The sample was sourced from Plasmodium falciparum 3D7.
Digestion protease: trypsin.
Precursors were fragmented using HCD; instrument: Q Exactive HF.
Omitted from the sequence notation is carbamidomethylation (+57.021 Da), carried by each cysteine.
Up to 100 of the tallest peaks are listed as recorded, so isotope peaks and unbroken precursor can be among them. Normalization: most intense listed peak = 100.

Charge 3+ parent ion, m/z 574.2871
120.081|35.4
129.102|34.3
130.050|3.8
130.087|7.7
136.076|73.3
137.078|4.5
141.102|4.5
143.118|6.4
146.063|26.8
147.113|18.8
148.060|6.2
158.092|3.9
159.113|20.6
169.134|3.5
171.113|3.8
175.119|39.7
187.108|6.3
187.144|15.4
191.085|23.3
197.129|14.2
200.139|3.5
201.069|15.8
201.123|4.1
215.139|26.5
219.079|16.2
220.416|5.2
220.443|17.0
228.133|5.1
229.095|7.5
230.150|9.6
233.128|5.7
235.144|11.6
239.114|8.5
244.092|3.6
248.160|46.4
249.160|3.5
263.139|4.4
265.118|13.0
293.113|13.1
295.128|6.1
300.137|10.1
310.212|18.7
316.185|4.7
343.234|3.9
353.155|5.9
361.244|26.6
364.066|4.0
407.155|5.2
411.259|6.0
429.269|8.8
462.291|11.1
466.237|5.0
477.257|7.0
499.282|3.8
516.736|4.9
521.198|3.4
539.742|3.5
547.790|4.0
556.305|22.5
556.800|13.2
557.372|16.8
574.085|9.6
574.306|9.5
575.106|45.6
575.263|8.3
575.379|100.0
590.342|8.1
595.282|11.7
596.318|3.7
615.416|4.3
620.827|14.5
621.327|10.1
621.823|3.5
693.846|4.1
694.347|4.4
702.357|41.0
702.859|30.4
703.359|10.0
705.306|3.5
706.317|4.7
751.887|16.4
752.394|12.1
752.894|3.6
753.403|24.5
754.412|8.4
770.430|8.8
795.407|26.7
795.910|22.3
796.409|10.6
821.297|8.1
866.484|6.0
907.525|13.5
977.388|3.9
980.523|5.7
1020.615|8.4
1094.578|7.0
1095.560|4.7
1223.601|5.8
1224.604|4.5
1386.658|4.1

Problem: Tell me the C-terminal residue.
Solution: Arginine (R)

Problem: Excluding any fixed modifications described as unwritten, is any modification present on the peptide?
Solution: The answer is no.

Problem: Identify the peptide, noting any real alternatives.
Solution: MSVYENNIYIYRR
Reliability: 0.99
Alternative assignments: -

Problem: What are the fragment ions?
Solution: 175.119: y1 | 770.430: y5 | 499.282: y7++ | 556.305: y8++ | 620.827: y9++ | 702.357: y10++ | 751.887: y11++ | 795.407: y12++ | 219.079: b2 | 158.092: y1-NH3 | 477.257: y3-NH3 | 590.342: y4-NH3 | 753.403: y5-NH3 | 866.484: y6-NH3 | 980.523: y7-NH3 | 1094.578: y8-NH3 | 547.790: y8-NH3++ | 693.846: y10-NH3++ | 201.069: b2-H2O | 300.137: b3-H2O | 191.085: a2 | 407.155: int YEN | 521.198: int YENN | 596.318: int YIYR | 136.076: imm. Y | 137.078: imm. Y isotope | 621.327: y9++ isotope | 694.347: y10-NH3++ isotope | 702.859: y10++ isotope | 703.359: y10++ 2nd isotope | 752.394: y11++ isotope | 752.894: y11++ 2nd isotope | 754.412: y5-NH3 isotope | 795.910: y12++ isotope | 796.409: y12++ 2nd isotope

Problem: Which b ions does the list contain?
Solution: b2.